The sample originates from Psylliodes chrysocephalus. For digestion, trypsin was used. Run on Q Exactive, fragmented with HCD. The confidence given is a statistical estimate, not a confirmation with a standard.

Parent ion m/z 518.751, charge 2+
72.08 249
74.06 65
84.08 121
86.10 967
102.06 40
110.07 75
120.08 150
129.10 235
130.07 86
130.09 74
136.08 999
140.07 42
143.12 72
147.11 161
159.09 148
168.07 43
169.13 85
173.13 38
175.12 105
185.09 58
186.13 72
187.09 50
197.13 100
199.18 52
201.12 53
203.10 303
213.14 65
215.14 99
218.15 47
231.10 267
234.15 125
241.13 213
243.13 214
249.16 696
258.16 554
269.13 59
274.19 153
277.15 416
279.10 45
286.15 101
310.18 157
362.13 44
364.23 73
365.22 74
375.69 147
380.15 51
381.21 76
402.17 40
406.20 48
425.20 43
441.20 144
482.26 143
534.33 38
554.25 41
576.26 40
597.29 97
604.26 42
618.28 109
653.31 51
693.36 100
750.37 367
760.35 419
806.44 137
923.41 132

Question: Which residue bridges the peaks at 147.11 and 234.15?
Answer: The spacing of 87.04 matches serine (S), whose residue mass is 87.03.

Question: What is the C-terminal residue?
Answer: Residue: lysine (K).

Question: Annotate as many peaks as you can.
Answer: imm Y 136.08, imm L/I 86.10, a2+ 249.16, y6+ 760.35, b2+ 277.15, y1-H2O+ 129.10, y1+ 147.11, imm F 120.08, y4+ 482.26, y7+ 923.41, y2+ 234.15, imm K-NH3 84.08, y5+ 597.29, y3+ 381.21, y1-NH3+ 130.09, imm T 74.06, internal YDT 380.15, internal YD 279.10, internal YDT-H2O 362.13

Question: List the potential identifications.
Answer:
  LYYDTFSK: 99%
Probably mixed in: WVPVEDYK [z=2] - b2+ 286.15, y2+ 310.18, y3+ 425.20, y4+ 554.25, y5+ 653.31, y6+ 750.37